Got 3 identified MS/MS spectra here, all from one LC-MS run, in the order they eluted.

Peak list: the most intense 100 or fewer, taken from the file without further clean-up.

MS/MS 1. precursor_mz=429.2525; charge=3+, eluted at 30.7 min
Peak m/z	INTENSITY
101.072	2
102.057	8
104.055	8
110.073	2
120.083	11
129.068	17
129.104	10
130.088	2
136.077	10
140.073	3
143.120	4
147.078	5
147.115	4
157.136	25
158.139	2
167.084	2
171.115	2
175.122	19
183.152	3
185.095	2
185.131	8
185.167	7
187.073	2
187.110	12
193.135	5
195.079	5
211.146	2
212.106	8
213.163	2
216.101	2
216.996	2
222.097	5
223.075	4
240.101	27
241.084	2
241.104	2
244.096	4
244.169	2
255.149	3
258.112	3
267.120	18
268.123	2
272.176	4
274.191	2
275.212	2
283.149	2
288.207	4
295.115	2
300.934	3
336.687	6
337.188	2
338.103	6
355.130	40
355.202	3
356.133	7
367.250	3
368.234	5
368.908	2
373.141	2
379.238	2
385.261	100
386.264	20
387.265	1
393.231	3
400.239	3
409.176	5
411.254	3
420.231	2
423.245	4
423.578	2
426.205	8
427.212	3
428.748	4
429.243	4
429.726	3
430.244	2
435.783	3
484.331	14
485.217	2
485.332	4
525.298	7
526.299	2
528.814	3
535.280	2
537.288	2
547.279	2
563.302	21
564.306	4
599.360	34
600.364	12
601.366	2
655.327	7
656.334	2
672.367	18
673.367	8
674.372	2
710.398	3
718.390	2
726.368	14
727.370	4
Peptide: QTGELSGLKQPK (confidence 0.90)
Modified residues: none
Error: +24.8 ppm
Matched intensity: 8%
Bond coverage: 5 of 11
Fragment annotation: 101.072: a1, 102.057: E immonium, 129.104: y1-H2O, 130.088: y1-NH3, 147.115: y1, 212.106: b2-H2O, 244.169: y2, 355.202: y3-NH3, 379.238: y7++, 423.245: precursor-H2O+++, 423.578: precursor-H2O+++ isotope, 435.783: y8++, 528.814: y10++

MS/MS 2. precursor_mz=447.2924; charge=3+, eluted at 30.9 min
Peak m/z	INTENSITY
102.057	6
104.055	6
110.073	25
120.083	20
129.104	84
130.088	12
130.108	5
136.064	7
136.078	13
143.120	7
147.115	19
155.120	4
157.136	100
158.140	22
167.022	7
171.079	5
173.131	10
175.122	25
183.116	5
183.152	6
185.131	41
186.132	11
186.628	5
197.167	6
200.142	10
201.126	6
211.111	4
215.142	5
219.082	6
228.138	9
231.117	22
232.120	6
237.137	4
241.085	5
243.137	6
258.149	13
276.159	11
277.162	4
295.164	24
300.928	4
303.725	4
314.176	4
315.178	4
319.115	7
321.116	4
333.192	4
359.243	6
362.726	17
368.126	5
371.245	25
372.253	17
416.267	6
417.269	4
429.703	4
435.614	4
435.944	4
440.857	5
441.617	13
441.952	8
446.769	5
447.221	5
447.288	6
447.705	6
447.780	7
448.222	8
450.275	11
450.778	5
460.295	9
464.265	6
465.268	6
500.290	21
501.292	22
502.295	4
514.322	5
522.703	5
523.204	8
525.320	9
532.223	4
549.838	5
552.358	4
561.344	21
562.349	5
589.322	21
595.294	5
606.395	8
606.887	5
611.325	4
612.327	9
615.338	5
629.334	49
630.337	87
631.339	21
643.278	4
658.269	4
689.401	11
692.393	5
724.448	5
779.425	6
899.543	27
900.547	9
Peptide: KLAKPLQTTIAR (confidence 0.90)
Modified residues: none
Error: +15.4 ppm
Matched intensity: 14%
Bond coverage: 8 of 11
Fragment annotation: 175.122: y1, 359.243: y3, 441.617: precursor-NH3+++, 441.952: precursor-NH3+++ isotope, 447.288: precursor+++, 450.275: y8++, 450.778: y8++ isotope, 460.295: y4, 514.322: y9++, 549.838: y10++, 561.344: y5, 562.349: y5 isotope, 689.401: y6, 899.543: y8, 900.547: y8 isotope

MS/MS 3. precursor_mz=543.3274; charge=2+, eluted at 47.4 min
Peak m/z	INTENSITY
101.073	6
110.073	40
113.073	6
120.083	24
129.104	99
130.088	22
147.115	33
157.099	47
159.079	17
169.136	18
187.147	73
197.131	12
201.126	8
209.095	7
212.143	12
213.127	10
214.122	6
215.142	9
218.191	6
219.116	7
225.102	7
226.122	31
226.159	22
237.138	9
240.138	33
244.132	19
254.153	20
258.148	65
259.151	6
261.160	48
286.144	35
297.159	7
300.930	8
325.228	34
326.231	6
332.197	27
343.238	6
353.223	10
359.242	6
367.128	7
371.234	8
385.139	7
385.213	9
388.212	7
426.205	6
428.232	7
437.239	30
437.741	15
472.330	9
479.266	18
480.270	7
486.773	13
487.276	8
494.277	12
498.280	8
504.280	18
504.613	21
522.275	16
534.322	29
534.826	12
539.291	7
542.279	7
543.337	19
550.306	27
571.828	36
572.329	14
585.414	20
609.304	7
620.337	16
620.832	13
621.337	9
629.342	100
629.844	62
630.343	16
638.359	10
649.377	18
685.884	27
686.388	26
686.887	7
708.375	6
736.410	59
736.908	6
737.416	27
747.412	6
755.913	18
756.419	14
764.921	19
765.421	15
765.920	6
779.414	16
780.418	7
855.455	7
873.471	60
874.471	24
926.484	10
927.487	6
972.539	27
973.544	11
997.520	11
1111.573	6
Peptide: QGDTVILLAR (confidence 0.90)
Modified residues: none
Error: +14.9 ppm
Matched intensity: 5%
Bond coverage: 3 of 9
Fragment annotation: 101.073: a1, 359.242: y3, 385.139: b4-NH3, 472.330: y4, 534.322: precursor-H2O++, 534.826: precursor-H2O++ isotope, 585.414: y5

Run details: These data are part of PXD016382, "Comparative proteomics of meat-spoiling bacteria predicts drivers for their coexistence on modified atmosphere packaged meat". Sample conditions: material: bacterial cells; medium: meat simulation medium; time: exponential growth phase. Peptides were generated by digestion with trypsin. Mass spectrometer: Q Exactive HF-X. Fragmentation method: HCD.